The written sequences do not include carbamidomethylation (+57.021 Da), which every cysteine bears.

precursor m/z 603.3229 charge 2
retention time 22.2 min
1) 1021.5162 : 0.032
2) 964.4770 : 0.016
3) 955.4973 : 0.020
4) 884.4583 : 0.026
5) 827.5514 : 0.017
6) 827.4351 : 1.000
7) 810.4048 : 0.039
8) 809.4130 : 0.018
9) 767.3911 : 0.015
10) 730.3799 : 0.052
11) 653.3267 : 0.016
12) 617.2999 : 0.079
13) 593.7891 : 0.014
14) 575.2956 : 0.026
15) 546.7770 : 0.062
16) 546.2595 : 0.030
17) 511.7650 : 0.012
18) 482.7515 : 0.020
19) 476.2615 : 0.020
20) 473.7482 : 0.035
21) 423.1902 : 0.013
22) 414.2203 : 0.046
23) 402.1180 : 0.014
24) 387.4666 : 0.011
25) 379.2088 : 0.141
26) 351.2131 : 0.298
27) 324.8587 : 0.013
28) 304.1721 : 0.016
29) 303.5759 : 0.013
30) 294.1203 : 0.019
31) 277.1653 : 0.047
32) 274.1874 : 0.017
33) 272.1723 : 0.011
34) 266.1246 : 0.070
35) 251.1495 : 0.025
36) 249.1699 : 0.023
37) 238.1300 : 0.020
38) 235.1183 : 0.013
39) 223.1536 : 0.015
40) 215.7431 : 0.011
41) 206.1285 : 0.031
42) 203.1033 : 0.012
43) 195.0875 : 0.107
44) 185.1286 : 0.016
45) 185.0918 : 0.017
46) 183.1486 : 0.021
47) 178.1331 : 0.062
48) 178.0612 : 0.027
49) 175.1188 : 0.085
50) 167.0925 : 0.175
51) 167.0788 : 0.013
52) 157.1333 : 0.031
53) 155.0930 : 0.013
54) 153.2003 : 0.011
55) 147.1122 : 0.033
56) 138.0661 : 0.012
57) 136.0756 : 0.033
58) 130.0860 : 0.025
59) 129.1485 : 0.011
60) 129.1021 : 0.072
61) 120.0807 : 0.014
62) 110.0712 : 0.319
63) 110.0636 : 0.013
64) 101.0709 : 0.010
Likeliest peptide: IAGHPLAQNER
Probability: 0.99
Calculated monoisotopic mass: 1204.6313 Da
Error: -0.0 ppm
Share of listed intensity explained: 76%
Backbone bonds with an ion: 8 of 10
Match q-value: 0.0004
From protein: Sorting nexin-12 (SNX12, Q9UMY4)
Protein positions: 130-140
Neutral mass: 1204.631 Da
Stretches of unproven order: Q8-E10
Fragment annotation: 101.0709 = imm Q | 110.0712 = imm H | 157.1333 = a2 | 167.0925 = internal-GH-CO | 175.1188 = y1 | 185.1286 = b2 | 195.0875 = internal-GH | 235.1183 = internal-HP | 266.1246 = internal-AGH | 351.2131 = a4 | 379.2088 = b4 | 414.2203 = y7²⁺ | 473.7482 = y8-H2O²⁺ | 476.2615 = b5 | 482.7515 = y8²⁺ | 546.2595 = y4 | 546.7770 = y10²⁺ | 617.2999 = y5 | 653.3267 = internal-PLAQNE | 730.3799 = y6 | 810.4048 = y7-NH3 | 827.4351 = y7 | 1021.5162 = y9

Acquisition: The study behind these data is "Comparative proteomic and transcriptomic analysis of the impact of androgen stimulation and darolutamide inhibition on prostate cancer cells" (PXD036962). Organism of origin: Homo sapiens. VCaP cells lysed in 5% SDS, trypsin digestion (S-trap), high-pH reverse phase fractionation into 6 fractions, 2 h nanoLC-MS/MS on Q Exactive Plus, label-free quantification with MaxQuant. Sample details: strain: VCaP; material: prostate cancer cell line. Peptides were generated by digestion with trypsin. Peptides were fragmented with HCD and the spectra were recorded on Q Exactive Plus.